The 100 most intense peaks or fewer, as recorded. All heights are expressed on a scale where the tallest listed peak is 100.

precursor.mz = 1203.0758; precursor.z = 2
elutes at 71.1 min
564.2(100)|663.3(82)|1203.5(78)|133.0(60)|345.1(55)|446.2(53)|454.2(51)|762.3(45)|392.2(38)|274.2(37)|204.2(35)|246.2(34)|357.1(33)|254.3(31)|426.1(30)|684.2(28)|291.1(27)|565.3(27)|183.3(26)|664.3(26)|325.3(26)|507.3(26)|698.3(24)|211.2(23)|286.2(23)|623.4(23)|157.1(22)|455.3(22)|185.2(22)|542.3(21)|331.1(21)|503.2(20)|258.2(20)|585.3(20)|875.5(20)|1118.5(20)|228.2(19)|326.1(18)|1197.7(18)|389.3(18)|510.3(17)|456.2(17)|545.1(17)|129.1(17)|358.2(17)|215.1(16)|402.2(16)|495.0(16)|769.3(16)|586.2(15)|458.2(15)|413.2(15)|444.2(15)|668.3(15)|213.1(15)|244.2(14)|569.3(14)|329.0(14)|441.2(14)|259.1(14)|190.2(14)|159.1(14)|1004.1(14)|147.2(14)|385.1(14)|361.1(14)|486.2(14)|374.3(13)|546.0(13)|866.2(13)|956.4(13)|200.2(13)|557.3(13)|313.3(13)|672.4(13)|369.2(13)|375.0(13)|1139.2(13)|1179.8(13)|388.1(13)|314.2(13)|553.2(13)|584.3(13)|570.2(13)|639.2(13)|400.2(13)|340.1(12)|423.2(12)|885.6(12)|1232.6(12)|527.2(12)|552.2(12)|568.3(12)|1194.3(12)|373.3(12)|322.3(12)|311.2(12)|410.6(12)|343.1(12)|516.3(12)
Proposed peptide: AIC(cam)LGDVDNDTLNELVVGDTSGK
Certainty: secure
Not ruled out: none in contention
Calculated monoisotopic mass: 2404.1428 Da
Error: -2.4 ppm
Explained intensity: 27%
Bonds covered: 13 of 22
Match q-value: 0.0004
Protein's organism: Homo sapiens
Observed mass: 2404.137 Da
Stretches of unproven order: A1-I2, G5-L12, N13-E14
Marked peaks: y1 (147.2), y2 (204.2), y3 (291.1), y4 (392.2), y5 (507.3), y6 (564.2), y7 (663.3), y8 (762.3), y9 (875.5), y11 (1118.5), b2 (185.2), b3 (345.1), b4 (458.2), a2 (157.1), precursor-H2O 2+ (1194.3), y6 13C (565.3), y7 13C (664.3)

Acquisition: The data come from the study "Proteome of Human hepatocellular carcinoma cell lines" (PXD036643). The biological material was derived from Homo sapiens. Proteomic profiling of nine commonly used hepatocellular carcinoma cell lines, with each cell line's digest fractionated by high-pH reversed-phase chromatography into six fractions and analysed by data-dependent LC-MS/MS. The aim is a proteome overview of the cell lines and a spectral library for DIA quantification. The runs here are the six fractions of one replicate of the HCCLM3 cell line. Recorded for this sample: run type: fraction series; strain: HCCLM3; material: cultured cells; health: hepatocellular carcinoma; medium: DMEM with 10% fetal bovine serum; extract: whole-cell lysate tryptic peptides, high-pH reversed-phase fractionated; fraction: 4. enzyme=trypsin. MS/MS on Q Exactive HF, fragmentation by HCD. Fragments were measured at unit resolution, so match them within 0.5 m/z.